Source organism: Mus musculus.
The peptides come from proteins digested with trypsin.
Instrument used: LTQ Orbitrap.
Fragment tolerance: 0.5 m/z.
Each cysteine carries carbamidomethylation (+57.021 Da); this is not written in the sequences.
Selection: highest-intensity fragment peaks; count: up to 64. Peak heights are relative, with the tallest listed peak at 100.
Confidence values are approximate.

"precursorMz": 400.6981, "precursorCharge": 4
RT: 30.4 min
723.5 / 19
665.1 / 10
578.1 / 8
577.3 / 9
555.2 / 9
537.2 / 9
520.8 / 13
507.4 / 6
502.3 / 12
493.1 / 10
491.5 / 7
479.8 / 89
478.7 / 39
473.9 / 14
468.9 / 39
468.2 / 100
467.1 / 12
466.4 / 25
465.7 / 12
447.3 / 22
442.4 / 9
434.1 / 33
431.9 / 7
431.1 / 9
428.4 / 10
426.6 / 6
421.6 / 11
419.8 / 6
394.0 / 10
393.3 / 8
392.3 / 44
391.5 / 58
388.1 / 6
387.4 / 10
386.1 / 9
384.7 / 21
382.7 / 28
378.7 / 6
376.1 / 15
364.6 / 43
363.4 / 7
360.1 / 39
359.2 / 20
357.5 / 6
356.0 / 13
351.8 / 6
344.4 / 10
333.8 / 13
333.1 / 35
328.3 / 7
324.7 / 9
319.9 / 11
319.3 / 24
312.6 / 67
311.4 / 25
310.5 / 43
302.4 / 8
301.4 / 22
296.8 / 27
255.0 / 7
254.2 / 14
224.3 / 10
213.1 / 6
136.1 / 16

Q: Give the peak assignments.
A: y2 +ER(+6) at 310.5 | y3 +H at 447.3 | y5 +YI at 723.5 | y6^2+ +D at 419.8 | y7^2+ +P at 468.2 | y7^3+ at 312.6 | y8^2+ +H at 537.2 | y10^3+ +NL at 434.1 | y11^3+ +H at 479.8 | b2 +YH at 301.4 | b8^2+ at 520.8 | a3 at 387.4

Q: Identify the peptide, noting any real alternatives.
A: YHNLHPDYIHER(+6)
Est. probability: 0.99

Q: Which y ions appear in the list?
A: y2, y3, y5, y6, y7, y8, y10 and y11.